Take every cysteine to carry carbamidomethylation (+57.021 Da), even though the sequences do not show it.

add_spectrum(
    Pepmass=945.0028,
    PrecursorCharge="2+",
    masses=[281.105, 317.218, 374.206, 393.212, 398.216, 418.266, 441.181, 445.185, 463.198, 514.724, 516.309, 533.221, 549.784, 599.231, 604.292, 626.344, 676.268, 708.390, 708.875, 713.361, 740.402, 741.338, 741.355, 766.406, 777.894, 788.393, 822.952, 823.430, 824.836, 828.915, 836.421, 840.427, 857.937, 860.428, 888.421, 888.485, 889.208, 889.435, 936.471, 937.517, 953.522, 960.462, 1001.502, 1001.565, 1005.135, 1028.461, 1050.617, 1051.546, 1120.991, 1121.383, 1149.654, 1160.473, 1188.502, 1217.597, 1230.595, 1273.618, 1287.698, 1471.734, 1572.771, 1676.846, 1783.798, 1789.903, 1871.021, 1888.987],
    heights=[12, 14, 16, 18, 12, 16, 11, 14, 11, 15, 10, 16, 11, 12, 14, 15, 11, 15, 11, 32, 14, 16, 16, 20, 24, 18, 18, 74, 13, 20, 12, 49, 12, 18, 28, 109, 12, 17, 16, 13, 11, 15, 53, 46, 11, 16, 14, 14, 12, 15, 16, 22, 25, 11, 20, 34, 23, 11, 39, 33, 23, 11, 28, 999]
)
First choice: VLDFEHFLPMLQ(deam)TVAK
Posterior probability: 0.75
Precursor neutral mass: 1887.991 Da
Matched peaks:
| m/z | ion |
|---|---|
| 317.218 | y3 |
| 418.266 | y4 |
| 549.784 | b9++ |
| 604.292 | b5 |
| 713.361 | a6 |
| 741.355 | b6 |
| 777.894 | b13-H2O++ |
| 836.421 | b14++ |
| 860.428 | a7 |
| 888.421 | b7 |
| 888.485 | y8 |
| 936.471 | prec-NH3++ |
| 1001.502 | b8 |
| 1001.565 | y9 |
| 1471.734 | b12 |
| 1572.771 | b13 |
| 1676.846 | y14 |
| 1789.903 | y15 |
| 1888.987 | prec |

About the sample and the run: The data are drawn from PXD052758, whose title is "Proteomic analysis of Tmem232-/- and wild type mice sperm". The biological source of the sample is Mus musculus. The digesting enzyme was trypsin. Measurements were performed with timsTOF Pro as the instrument. Where isotope peaks gave a fragment's charge, it was converted to its singly charged m/z.